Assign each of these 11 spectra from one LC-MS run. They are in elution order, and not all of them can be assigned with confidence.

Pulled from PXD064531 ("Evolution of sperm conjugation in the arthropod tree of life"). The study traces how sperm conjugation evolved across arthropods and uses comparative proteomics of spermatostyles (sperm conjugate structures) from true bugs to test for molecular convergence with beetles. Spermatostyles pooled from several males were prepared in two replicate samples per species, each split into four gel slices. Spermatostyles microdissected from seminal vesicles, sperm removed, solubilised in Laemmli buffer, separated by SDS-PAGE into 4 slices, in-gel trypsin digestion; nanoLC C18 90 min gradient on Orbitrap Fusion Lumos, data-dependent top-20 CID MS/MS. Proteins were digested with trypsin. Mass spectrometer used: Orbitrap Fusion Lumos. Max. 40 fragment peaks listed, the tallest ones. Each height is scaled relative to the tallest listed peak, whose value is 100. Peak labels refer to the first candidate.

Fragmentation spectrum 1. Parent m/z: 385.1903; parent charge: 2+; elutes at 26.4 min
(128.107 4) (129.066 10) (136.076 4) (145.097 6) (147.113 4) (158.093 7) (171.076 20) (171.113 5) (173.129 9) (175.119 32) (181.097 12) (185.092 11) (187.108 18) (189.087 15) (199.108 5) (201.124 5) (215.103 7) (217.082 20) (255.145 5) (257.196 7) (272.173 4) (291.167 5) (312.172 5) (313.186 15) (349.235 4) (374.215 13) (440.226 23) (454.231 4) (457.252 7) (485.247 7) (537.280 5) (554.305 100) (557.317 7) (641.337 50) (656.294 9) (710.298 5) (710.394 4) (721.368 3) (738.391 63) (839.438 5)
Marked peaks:
136.08,immonium Y
147.11,y1
173.13,a2
187.11,y2-17
201.12,b2
291.17,y3
454.23,y4
656.29,y6
First choice: LSDYSGK
Assignment confidence: fairly confident, 90%
Chemical formula: C33H52N8O13
Precursor mass error: +0.9 ppm
Intensity explained: 11%
Backbone bonds with an ion: 5 of 6
Residues the ladder does not order: S5-G6

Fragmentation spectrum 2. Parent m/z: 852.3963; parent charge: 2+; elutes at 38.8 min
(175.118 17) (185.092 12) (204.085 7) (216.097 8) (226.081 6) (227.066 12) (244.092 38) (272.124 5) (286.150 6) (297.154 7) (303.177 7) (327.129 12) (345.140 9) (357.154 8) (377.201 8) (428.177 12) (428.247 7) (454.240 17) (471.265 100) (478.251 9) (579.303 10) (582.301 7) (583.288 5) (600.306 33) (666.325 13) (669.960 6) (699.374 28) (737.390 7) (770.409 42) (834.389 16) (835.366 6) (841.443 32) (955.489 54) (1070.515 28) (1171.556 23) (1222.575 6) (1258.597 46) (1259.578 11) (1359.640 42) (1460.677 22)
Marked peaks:
175.12,y1
216.10,a2
226.08,b2-18
227.07,b2-17
244.09,b2
286.15,y2-17
297.15,internal PAQ
303.18,y2
327.13,b3-18
345.14,b3
428.18,b4-18
454.24,y4-17
471.27,y4
478.25,y9(2+)
582.30,y5-18
583.29,y5-17
600.31,y5
699.37,y6
770.41,y7
841.44,y8
955.49,y9
1070.52,y10
1171.56,y11
1258.60,y12
1359.64,y13
1460.68,y14
First choice: DQTTSTDNAAVEPAQR
Assignment confidence: confident, 99%
Chemical formula: C67H110N22O30
Precursor mass error: +1.3 ppm
Intensity explained: 84%
Backbone bonds with an ion: 13 of 15
Residues the ladder does not order: D1-Q2, P13-A14

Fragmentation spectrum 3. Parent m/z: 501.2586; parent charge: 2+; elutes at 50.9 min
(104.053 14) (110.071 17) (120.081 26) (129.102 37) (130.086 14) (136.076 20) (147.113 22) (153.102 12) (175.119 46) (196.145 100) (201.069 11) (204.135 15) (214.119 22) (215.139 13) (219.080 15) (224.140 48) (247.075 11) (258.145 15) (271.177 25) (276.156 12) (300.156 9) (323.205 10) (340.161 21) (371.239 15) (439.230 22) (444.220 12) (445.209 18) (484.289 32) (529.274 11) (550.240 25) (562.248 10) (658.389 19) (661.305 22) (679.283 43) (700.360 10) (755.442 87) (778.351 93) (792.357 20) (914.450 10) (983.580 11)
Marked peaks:
104.05,immonium M
129.10,y1-18
130.09,y1-17
147.11,y1
204.14,y2
219.08,a2
247.08,b2
658.39,y6
755.44,y7
First choice: MDPNQVIGK
Assignment confidence: confident, 99%
Chemical formula: C42H72N12O14S
Precursor mass error: +1.5 ppm
Intensity explained: 24%
Backbone bonds with an ion: 4 of 8
Residues the ladder does not order: M1-D2, N4-I7

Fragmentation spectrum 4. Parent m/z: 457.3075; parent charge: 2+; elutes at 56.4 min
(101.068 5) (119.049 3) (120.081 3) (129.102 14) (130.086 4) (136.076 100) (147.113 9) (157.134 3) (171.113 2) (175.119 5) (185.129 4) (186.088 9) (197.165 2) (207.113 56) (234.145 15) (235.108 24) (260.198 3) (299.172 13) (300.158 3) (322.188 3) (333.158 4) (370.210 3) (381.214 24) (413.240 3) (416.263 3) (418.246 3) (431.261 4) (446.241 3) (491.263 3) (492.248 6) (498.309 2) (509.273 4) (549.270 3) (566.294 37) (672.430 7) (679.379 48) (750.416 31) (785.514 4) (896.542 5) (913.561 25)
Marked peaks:
129.10,y1-18
130.09,y1-17
147.11,y1
234.15,b4-17(2+)
260.20,y2
672.43,y6
785.51,y7
First choice: KIIEGILK
Assignment confidence: fairly confident, 90%
Chemical formula: C43H80N10O11
Precursor mass error: -0.4 ppm
Intensity explained: 11%
Backbone bonds with an ion: 4 of 7
Residues the ladder does not order: I3-I6
Probable second peptide in the scan: YALGQFSK (2+), giving b2 235.11, y3 381.21, y4 509.27, y5 566.29, y6 679.38, y7 750.42

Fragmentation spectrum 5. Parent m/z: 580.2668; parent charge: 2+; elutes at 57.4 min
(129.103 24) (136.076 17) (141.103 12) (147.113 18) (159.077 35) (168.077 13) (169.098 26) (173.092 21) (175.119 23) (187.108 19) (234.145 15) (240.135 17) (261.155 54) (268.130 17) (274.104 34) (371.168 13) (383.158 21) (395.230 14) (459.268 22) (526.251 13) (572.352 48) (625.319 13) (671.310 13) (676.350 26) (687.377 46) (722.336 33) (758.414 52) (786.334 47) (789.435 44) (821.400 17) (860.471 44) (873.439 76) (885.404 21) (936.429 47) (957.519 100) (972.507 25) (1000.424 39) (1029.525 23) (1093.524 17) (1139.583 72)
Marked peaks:
129.10,y1-18
136.08,immonium Y
147.11,y1
187.11,y2-17
268.13,y5-18(2+)
First choice: YDVTQFDSGK
Assignment confidence: tentative, 60%
Probable second peptide in the scan: AEPAIDEVVSK (2+), giving y2 234.15, y6 676.35, y7 789.44, y8 860.47, y9 957.52

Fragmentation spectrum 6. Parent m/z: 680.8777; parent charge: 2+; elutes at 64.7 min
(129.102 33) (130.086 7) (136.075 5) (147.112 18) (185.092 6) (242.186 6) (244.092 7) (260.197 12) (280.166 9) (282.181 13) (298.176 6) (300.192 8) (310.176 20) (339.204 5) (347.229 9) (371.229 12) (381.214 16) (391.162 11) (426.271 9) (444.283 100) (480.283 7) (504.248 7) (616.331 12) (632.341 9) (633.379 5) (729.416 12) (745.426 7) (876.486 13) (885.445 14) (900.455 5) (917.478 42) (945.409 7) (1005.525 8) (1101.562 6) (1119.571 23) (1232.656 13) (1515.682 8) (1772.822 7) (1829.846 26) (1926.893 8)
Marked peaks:
129.10,y1-18
130.09,y1-17
147.11,y1
185.09,internal PS
242.19,b2
244.09,internal NE
260.20,y2
280.17,internal PSL-18
298.18,internal PSL
339.20,b3-17
347.23,y3
391.16,internal NEF
426.27,y4-18
444.28,y4
504.25,internal LNEF
616.33,y6
632.34,b5
729.42,y7
745.43,b6
876.49,y8
900.46,b8-17
917.48,b8
1005.53,y9
1101.56,b10
1119.57,y10
1232.66,y11
First choice: KLNEFIGDPSLK
Assignment confidence: confident, 99%
Chemical formula: C62H101N15O19
Precursor mass error: +0.8 ppm
Intensity explained: 72%
Backbone bonds with an ion: 10 of 11
Residues the ladder does not order: G7-D8

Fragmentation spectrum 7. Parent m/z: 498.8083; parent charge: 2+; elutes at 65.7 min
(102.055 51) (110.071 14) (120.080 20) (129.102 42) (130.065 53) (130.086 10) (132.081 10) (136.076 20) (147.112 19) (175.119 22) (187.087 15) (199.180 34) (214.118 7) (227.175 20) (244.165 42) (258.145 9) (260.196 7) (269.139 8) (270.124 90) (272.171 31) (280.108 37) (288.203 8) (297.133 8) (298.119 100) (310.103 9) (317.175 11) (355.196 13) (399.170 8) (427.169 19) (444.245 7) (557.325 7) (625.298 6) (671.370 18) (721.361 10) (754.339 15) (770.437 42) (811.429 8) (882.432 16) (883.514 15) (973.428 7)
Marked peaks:
102.06,immonium E
129.10,y1-18
130.09,y1-17
147.11,y1
199.18,a2
227.18,b2
244.17,y2
355.20,y3-18
444.25,y4
557.33,y5
671.37,y6
770.44,y7
883.51,y8
First choice: ILVNLAEPK
Assignment confidence: confident, 99%
Chemical formula: C46H81N11O13
Precursor mass error: +0.5 ppm
Intensity explained: 36%
Backbone bonds with an ion: 7 of 8
Residues the ladder does not order: A6-E7

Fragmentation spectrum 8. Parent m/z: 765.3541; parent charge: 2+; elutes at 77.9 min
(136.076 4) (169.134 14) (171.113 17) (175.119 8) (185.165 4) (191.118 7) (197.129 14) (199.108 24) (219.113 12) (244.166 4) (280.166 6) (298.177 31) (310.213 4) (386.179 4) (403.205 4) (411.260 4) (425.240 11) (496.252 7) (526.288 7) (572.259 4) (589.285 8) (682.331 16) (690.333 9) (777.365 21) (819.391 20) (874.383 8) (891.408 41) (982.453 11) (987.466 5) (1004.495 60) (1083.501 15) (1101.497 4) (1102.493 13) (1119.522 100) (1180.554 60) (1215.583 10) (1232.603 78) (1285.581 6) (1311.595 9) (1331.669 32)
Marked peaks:
136.08,immonium Y
175.12,y1
191.12,a2
219.11,b2
496.25,y4
682.33,y5
819.39,y6
982.45,y7
1083.50,y8
1180.55,y9
1311.60,y10
First choice: FAMPTYHWGYTR
Assignment confidence: confident, 99%
Chemical formula: C73H96N18O17S
Precursor mass error: +1.0 ppm
Intensity explained: 24%
Backbone bonds with an ion: 8 of 11
Residues the ladder does not order: F1-A2, G9-T11
Probable second peptide in the scan: TPVIDLNSTWNNR (2+), giving b2 199.11, b3 298.18, y3 403.21, b4 411.26, b5 526.29, y4 589.29, y5 690.33, y6 777.37, y7 891.41, y8 1004.50, y9 1119.52, y10 1232.60, y11 1331.67

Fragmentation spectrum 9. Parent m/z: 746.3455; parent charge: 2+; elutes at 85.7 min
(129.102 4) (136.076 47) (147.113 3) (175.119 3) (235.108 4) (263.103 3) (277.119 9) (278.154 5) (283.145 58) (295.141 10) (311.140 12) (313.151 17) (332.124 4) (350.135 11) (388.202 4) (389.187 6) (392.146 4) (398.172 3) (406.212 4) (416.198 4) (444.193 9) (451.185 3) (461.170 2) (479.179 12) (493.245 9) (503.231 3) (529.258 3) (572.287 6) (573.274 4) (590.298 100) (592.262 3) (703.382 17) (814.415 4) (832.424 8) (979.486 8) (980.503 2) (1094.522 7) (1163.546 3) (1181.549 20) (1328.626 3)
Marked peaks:
129.10,y1-18
136.08,immonium Y
147.11,y1
235.11,internal FS
263.10,internal DF
277.12,internal FE
278.15,y2
283.15,a2
295.14,internal PSQ-18
311.14,b2
313.15,internal PSQ
332.12,internal FSD-18
350.14,internal FSD
388.20,y3-18
389.19,y3-17
392.15,internal DFE
398.17,b3
406.21,y3
444.19,internal PSQM
479.18,internal SDFE
493.25,y4
572.29,y5-18
573.27,y5-17
590.30,y5
703.38,y6
814.42,y7-18
832.42,y7
979.49,y8
1094.52,y9
1163.55,y10-18
1181.55,y10
1328.63,y11
First choice: YFSDFEIPSQMK
Assignment confidence: confident, 99%
Chemical formula: C69H98N14O21S
Precursor mass error: +0.9 ppm
Intensity explained: 95%
Backbone bonds with an ion: 11 of 11
Residues the ladder does not order: none

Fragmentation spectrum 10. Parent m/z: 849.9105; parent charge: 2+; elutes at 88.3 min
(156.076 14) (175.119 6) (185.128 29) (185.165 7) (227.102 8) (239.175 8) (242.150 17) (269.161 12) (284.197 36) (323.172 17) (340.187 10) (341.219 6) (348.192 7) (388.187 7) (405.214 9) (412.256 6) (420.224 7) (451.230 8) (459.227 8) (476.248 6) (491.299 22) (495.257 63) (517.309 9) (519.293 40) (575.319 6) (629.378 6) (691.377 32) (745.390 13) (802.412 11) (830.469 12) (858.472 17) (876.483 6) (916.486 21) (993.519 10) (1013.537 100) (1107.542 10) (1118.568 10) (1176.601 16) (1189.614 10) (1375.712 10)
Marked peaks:
175.12,y1
517.31,y4
1107.54,y9
First choice: YPAM(ox)IDNFVDTLQR
Assignment confidence: tentative, 60%

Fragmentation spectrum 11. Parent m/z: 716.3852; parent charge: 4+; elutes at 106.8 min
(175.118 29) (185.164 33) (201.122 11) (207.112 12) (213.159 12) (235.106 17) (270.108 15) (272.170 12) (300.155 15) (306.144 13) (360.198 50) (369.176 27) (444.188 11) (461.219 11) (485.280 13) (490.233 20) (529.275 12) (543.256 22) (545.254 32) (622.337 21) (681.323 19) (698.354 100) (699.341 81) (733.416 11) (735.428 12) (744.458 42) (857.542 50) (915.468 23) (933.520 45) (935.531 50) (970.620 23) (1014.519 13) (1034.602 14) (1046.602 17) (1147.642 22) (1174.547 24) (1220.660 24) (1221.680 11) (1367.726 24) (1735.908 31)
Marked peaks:
175.12,y1
185.16,a2
213.16,b2
270.11,internal PGD
272.17,y2
369.18,internal PGDV
485.28,y4
622.34,y5
735.43,y6
935.53,y8
1034.60,y9
1220.66,y11
1367.73,y12
1735.91,y16
First choice: LVTEVTSHLFPGDVFGEVSLLHNVPR
Assignment confidence: fairly confident, 90%
Chemical formula: C131H204N34O38
Precursor mass error: +1.4 ppm
Intensity explained: 31%
Backbone bonds with an ion: 11 of 25
Residues the ladder does not order: L1-V2, T3-F10, P11-V14, G16-E17, S19-L20, N23-V24